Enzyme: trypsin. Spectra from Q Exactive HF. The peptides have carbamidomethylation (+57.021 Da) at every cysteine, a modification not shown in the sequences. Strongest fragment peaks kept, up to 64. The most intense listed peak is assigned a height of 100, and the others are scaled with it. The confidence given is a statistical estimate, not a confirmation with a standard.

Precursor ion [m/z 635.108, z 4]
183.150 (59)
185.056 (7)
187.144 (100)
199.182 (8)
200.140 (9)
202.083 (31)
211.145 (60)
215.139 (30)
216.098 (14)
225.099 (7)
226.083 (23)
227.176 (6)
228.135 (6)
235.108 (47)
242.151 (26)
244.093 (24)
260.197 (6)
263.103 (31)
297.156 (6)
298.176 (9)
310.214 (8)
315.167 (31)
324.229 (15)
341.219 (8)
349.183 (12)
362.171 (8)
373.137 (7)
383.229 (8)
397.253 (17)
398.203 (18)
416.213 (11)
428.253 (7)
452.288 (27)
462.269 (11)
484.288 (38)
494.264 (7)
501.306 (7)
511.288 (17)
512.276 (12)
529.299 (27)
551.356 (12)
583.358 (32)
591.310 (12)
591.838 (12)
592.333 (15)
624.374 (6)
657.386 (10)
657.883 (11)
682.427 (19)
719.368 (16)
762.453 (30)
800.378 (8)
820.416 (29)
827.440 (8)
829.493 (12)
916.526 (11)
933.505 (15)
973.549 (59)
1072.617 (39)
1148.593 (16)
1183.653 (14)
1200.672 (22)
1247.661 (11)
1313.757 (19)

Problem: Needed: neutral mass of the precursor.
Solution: Mass (neutral) 2536.403 Da, computed as (m/z − 1.00728) × 4.

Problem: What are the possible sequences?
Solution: TISNLLENEPIIQVGSFVVSHLK (99%)

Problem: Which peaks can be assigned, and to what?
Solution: {"int(PI-CO)": 183.15, "a2": 187.14, "int(LL-CO)": 199.18, "int(NL-CO)": 200.14, "int(SN)": 202.08, "int(PI)": 211.15, "b2": 215.14, "int(EN-CO)": 216.10, "int(SH)": 225.10, "int(EN-H2O)": 226.08, "int(LL)": 227.18, "int(NL)": 228.14, "int(SF)": 235.11, "int(IQ)": 242.15, "int(EN)": 244.09, "y2": 260.20, "int(ISN-H2O)": 297.16, "int(ISN)": 315.17, "int(PII)": 324.23, "int(NLL)": 341.22, "int(ENE)": 373.14, "y3": 397.25, "b4-H2O": 398.20, "b4": 416.21, "int(ISNL)": 428.25, "int(PIIQ)": 452.29, "y4": 484.29, "a5": 501.31, "b5-H2O": 511.29, "b5-NH3": 512.28, "b5": 529.30, "int(PIIQV)": 551.36, "y5": 583.36, "y11-H2O 2+": 591.84, "y11-NH3 2+": 592.33, "b6-H2O": 624.37, "y12 2+": 657.39, "y12 2+ isotope": 657.88, "y6": 682.43, "y14 2+": 762.45, "y7": 829.49, "y8": 916.53, "y9": 973.55, "y10": 1072.62, "y11-NH3": 1183.65, "y11": 1200.67, "y12": 1313.76}
Further peaks fit a co-eluting peptide: DFVSPIVSQLTQELSSR, charge 3, m/z 636.00; its peaks: b2 263.10, y3 349.18, b3 362.17, y4 462.27, y5 591.31, y6 719.37, y7 820.42, y8 933.51, y10 1148.59, y11 1247.66